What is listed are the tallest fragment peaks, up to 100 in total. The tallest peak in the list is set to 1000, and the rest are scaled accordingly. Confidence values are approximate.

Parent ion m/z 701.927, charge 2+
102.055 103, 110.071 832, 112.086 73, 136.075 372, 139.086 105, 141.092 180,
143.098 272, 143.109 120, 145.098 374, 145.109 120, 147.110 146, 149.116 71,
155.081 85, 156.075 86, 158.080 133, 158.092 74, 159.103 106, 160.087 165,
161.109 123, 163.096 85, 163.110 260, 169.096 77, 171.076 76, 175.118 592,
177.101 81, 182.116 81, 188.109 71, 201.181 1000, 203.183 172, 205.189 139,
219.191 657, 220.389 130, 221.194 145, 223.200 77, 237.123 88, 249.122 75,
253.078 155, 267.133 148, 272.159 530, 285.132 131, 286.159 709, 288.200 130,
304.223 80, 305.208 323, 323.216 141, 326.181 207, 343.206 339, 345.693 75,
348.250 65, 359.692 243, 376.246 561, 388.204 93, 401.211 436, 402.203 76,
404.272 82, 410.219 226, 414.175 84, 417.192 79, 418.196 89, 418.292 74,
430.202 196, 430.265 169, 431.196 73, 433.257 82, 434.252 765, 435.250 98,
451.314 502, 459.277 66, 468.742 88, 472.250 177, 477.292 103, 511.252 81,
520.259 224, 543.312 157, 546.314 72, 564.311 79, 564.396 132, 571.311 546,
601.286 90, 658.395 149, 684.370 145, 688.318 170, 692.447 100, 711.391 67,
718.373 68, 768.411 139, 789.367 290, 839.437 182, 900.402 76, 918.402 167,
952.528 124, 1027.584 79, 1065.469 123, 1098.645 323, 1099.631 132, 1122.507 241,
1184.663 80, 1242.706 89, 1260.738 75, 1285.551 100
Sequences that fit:
- [+304.2054]-ATSFGALK[+304.2054]: leaning
Neutral mass: 1401.839 Da
Fragment assignments: 451.314: y1, 564.396: y2, 692.447: y4, 376.246: b1, 477.292: b2, 711.391: b4, 768.411: b5, 952.528: b7, 459.277: b2-H2O, 546.314: b3-H2O, 348.250: a1, 305.208: whole tag

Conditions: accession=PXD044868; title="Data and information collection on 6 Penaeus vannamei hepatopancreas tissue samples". The analysed material came from Penaeus vannamei. Enzyme: trypsin. MS/MS acquired on Q Exactive HF.